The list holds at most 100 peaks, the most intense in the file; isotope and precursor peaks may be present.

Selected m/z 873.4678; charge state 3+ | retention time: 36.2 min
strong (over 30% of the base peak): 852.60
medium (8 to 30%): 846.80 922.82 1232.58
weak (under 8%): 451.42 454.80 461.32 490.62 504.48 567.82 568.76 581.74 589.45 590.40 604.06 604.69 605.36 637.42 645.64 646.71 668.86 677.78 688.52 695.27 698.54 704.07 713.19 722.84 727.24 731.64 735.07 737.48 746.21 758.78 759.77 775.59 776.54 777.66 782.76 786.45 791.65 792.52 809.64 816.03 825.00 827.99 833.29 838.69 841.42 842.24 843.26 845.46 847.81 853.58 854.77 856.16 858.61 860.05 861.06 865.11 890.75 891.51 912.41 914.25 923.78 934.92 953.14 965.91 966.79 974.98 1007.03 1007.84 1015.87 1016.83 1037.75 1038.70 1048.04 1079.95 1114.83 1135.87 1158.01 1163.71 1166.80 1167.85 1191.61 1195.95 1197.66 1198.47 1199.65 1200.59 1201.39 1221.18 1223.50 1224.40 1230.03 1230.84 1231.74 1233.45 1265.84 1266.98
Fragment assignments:
922.82,b11++
727.24,b8++
775.59,y7
791.65,b9++
1166.80,y10
1037.75,y9
1167.85,y10 iso1
1007.84,b4
589.45,y5
1038.70,y9 iso1
Peptide call: [+304.2071]-K[+304.2071]NGVQAM[+15.9949]VEFDSVQSAQR (firm)
PTMs: a TMTpro tag on the N-terminus, a TMTpro tag on K1 and oxidation on M7
Chemical formula: C99[13C]14H186N28[15N]4O36S
Theoretical neutral mass: 2617.3779 Da
Share of listed intensity explained: 13%
Bonds covered: 5 of 17
Protein: Heterogeneous nuclear ribonucleoprotein L (HNRNPL, P14866)
Protein positions: 229-246
Taxon: Homo sapiens
Precursor neutral mass: 2617.382 Da
Residues the ladder does not order: K1-V4, Q5-V8, F10-D11, S12-V13, Q14-R18

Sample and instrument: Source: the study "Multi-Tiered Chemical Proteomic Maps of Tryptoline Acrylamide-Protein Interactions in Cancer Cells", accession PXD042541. Sample origin: Homo sapiens. Experimental condition: strain: Ramos; material: cells. Digest: trypsin. Fragmentation was done with CID. Expect fragment mass errors of up to 0.5 m/z.